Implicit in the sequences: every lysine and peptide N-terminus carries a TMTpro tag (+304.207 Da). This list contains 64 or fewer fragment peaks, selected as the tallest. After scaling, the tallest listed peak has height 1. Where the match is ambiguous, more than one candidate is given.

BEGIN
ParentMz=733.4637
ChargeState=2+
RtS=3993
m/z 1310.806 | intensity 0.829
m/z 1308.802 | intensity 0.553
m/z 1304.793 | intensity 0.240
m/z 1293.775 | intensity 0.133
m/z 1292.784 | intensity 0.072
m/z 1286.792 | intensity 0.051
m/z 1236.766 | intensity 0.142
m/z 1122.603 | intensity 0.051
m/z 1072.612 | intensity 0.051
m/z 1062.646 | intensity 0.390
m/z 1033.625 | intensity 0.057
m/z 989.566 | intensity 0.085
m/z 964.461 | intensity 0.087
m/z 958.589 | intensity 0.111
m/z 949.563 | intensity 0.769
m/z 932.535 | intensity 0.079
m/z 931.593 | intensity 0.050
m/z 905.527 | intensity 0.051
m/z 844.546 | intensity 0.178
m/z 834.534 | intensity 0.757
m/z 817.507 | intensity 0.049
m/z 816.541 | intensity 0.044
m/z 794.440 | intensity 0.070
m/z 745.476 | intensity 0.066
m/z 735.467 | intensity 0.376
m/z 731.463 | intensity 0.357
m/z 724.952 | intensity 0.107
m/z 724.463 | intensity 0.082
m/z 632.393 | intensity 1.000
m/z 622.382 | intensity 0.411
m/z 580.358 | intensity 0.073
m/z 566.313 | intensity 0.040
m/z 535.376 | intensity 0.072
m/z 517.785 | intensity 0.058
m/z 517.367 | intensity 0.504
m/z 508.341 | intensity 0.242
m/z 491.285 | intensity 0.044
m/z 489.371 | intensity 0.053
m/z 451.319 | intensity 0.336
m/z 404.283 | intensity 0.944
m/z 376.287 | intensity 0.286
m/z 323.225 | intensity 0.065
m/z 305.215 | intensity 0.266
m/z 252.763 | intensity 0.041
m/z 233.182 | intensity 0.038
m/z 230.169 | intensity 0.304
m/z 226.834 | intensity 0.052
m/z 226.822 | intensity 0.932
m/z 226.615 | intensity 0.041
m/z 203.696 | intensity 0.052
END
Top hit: VLDLVNGK, 0.70; else other, 0.30
Measured neutral mass: 1464.913 Da
Interpreted peaks:
mz,ion
305.215,cleaved tag
376.287,a1
404.283,b1
451.319,y1
489.371,a2
508.341,y2
517.367,b2
622.382,y3
632.393,b3
724.463,parent-H2O^2+
724.952,parent-NH3^2+
745.476,b4
817.507,y5-NH3
834.534,y5
844.546,b5
932.535,y6-NH3
949.563,y6
958.589,b6
1062.646,y7

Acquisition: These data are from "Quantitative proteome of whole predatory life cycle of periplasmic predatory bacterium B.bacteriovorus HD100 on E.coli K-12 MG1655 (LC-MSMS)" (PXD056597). Sample source (organism): Bdellovibrio bacteriovorus HD100. Sample details: strain: HD100 and K-12 MG1655; material: cell pellet; genotype: wild type; medium: Ca/HEPES buffer. Enzymatic digestion was performed using trypsin. The instrument used was Orbitrap Fusion Lumos.